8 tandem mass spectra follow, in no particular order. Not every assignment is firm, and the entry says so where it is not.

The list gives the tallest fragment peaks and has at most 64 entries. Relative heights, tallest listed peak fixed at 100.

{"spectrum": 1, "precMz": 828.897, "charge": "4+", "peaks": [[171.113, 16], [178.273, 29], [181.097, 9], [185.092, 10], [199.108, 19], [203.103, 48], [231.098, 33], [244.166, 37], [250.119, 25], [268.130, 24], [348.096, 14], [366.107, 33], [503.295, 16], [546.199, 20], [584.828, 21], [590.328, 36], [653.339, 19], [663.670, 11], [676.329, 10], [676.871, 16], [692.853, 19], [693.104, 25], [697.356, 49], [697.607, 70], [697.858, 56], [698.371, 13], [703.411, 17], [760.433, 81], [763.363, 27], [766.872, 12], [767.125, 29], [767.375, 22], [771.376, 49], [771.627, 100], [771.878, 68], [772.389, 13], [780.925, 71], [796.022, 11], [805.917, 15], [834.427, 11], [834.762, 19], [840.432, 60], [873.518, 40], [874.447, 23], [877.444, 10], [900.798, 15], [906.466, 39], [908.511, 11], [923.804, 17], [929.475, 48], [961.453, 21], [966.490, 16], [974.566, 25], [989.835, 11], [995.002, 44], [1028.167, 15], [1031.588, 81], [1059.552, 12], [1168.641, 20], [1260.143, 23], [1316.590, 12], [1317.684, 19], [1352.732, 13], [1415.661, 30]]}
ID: TEPTS(+79.97)PTPSAFKGPSHSGNPSHGTLGLSGTLGR [60%]; TEPTSPT(+79.97)PSAFKGPSHSGNPSHGTLGLSGTLGR [25%]; TEPT(+79.97)SPTPSAFKGPSHSGNPSHGTLGLSGTLGR [5%]; TEPTSPTPS(+79.97)AFKGPSHSGNPSHGTLGLSGTLGR [5%]
Observed mass: 3311.559 Da
Marked peaks (best match): 503.295 y5+; 590.328 y6+; 703.411 y7+; 760.433 y8+; 873.518 y9+; 974.566 y10+; 1031.588 y11+; 1168.641 y12+; 584.828 y12++; 1352.732 y14+; 676.871 y14++; 805.917 y17++; 874.447 y18++; 966.490 y20++; 995.002 y21++; 663.670 y21+++; 1260.143 y26++; 840.432 y26+++; 906.466 y28+++; 1028.167 y31+++; 771.376 y31++++; 231.098 b2+; 203.103 a2+; 348.096 int PTS(+79.97)-H2O; 366.107 int PTS(+79.97); 771.627 y31++++ 13C; 771.878 y31++++ 13C2

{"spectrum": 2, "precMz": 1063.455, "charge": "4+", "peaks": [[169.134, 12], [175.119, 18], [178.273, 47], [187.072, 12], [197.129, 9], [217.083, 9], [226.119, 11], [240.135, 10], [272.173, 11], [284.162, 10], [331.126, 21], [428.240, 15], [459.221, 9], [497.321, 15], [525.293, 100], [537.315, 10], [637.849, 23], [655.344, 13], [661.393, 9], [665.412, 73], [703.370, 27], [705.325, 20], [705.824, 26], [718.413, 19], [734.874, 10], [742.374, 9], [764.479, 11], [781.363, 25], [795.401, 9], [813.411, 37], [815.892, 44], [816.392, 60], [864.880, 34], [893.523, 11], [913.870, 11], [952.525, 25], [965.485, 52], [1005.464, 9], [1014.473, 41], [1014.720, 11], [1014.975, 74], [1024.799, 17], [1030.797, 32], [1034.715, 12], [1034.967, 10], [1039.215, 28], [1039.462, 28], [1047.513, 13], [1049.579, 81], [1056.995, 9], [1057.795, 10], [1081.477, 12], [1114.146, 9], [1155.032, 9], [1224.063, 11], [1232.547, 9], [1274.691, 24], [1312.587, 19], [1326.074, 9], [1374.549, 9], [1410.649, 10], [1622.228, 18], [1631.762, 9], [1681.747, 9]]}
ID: not identified
Observed mass: 4249.791 Da

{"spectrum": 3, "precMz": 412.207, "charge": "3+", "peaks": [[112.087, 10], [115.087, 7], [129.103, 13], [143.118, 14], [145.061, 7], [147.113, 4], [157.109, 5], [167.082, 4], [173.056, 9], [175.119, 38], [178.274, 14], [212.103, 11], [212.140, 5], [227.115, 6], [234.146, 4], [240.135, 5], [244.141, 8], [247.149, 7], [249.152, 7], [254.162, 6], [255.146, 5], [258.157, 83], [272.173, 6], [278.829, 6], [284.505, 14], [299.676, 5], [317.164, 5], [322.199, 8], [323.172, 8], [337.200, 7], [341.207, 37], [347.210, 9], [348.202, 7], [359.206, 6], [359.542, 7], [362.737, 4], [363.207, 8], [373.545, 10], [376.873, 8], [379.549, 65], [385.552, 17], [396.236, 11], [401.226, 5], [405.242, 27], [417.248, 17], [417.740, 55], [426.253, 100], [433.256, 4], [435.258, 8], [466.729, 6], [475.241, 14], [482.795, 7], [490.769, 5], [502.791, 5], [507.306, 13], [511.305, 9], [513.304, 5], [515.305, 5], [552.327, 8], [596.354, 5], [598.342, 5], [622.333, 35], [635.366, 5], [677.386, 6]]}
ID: PAAPRERTT(+79.97)R [65%]; PAAPRERT(+79.97)TR [35%]
Observed mass: 1233.599 Da
Marked peaks (best match): 175.119 y1+; 240.135 b3+; 247.149 b5++; 622.333 b6+; 157.109 y1-H2O+; 258.157 y2-H3PO4+; 359.206 y3-H3PO4+; 515.305 y4-H3PO4+; 212.140 a3+; 379.549 p-H3PO4+++; 396.236 int AAPR; 112.087 R-NH3 immonium

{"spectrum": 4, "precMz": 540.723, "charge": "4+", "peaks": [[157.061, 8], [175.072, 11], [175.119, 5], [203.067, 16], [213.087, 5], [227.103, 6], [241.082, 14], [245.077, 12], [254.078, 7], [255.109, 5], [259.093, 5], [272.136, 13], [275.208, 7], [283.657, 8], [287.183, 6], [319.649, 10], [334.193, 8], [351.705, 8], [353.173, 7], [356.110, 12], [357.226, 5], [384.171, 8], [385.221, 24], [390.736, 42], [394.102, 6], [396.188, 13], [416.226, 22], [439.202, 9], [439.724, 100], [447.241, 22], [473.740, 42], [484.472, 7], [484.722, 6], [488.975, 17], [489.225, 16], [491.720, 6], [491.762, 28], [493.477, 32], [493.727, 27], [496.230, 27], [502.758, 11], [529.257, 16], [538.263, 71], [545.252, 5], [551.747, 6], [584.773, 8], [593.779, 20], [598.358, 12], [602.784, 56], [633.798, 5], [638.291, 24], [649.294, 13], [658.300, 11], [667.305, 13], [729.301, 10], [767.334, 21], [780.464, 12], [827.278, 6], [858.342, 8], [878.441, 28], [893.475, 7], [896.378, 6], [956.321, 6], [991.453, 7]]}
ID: DRIC(+57.02)S(+79.97)DEEEDEEKGGRR [99%]
Calculated mass: 2158.8587 Da | Observed mass: 2158.863 Da
Marked peaks: 175.119 y1+; 287.183 y5++; 351.705 y6++; 416.226 y7++; 473.740 y8++; 538.263 y9++; 602.784 y10++; 667.305 y11++; 272.136 b2+; 385.221 b3+; 545.252 b4+; 827.278 b6+; 956.321 b7+; 529.257 y9-H2O++; 593.779 y10-H2O++; 658.300 y11-H2O++; 255.109 b2-NH3+; 729.301 b6-H3PO4+; 357.226 a3+

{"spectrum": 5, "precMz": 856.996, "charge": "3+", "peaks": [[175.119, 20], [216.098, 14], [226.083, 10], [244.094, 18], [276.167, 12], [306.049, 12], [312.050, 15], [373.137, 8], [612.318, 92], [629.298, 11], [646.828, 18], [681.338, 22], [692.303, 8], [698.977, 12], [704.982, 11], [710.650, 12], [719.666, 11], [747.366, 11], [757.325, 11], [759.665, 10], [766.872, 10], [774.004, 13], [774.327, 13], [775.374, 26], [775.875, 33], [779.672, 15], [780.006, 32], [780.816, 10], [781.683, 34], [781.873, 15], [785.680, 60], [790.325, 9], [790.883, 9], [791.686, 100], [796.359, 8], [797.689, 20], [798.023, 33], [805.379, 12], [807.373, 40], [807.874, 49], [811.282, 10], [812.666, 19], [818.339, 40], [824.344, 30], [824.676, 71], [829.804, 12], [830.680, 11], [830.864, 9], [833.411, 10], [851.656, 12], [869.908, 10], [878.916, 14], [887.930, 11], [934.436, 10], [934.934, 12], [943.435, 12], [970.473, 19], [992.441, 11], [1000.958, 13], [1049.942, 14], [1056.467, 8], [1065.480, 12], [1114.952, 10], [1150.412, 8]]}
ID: unknown
Observed mass: 2567.966 Da

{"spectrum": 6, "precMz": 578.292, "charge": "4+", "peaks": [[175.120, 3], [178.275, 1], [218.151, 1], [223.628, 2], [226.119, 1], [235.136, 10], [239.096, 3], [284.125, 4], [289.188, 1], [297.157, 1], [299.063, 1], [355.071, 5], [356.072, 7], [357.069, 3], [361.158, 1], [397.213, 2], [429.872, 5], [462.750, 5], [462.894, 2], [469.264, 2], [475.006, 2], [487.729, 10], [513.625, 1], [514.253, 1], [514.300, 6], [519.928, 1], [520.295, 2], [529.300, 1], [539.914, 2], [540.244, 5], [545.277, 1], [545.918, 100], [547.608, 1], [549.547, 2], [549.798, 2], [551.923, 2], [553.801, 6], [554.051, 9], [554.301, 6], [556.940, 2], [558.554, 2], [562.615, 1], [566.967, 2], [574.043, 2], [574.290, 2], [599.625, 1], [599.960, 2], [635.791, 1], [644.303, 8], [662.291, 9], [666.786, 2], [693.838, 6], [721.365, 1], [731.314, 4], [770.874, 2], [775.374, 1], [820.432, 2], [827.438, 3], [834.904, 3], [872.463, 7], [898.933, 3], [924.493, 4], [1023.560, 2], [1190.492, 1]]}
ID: no reliable match
Observed mass: 2309.139 Da

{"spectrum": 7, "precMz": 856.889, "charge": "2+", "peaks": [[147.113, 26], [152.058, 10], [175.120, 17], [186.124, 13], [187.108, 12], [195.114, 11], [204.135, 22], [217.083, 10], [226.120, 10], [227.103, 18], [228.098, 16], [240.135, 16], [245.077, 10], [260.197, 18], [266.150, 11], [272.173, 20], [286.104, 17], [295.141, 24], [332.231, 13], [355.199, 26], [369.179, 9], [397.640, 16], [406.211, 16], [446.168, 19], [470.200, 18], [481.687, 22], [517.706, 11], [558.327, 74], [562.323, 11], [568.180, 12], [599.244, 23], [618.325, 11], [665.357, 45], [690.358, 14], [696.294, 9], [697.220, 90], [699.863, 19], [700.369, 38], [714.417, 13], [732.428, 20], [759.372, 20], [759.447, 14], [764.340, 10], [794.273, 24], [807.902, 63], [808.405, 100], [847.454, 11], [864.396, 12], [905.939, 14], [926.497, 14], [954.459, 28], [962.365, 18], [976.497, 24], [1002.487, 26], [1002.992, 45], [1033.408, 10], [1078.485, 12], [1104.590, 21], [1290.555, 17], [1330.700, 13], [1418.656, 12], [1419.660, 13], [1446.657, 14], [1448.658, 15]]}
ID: SES(+79.97)PQKEDGLSSQLK [98%]
Calculated mass: 1711.7666 Da | Observed mass: 1711.763 Da
Marked peaks: 147.113 y1+; 260.197 y2+; 562.323 y5+; 732.428 y7+; 847.454 y8+; 976.497 y9+; 1104.590 y10+; 665.357 y12++; 217.083 b2+; 714.417 y7-H2O+; 699.863 y13-H3PO4++; 286.104 b3-H3PO4+; 807.902 p-H3PO4++; 808.405 p-H3PO4++ 13C

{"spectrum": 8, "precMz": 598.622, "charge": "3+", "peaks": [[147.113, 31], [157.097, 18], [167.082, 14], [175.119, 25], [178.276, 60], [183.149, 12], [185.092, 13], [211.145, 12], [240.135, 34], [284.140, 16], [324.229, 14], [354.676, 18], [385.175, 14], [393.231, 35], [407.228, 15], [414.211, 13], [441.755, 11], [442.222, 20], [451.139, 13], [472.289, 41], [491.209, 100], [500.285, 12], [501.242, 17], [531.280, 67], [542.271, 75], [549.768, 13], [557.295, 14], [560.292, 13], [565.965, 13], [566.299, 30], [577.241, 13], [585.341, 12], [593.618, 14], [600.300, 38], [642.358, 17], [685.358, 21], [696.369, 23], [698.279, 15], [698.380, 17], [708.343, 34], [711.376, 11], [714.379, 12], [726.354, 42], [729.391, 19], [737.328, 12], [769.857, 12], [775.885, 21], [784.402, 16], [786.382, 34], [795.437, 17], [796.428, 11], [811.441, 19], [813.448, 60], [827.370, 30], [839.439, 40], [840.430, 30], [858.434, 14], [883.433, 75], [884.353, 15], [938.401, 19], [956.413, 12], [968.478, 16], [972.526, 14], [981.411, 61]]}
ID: KQAEKEVPWS(+79.97)PSAEK [95%]
Calculated mass: 1792.8397 Da | Observed mass: 1792.844 Da
Marked peaks: 147.113 y1+; 531.280 y5+; 698.279 y6+; 884.353 y7+; 981.411 y8+; 491.209 y8++; 585.341 b5+; 714.379 b6+; 813.448 b7+; 407.228 b7++; 600.300 y6-H3PO4+; 786.382 y7-H3PO4+; 883.433 y8-H3PO4+; 442.222 y8-H3PO4++; 240.135 b2-NH3+; 696.369 b6-H2O+; 795.437 b7-H2O+; 796.428 b7-NH3+; 565.965 p-H3PO4+++; 157.097 int PS-CO; 167.082 int PS-H2O; 185.092 int PS; 284.140 int PW; 385.175 int PSAE; 451.139 int PWS(+79.97)

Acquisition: The study covers Saccharomyces cerevisiae and Homo sapiens. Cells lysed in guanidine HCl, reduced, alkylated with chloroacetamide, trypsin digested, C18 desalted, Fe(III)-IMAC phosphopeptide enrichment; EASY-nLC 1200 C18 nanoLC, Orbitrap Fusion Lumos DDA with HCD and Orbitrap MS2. What were the spectra measured on? Orbitrap Fusion Lumos.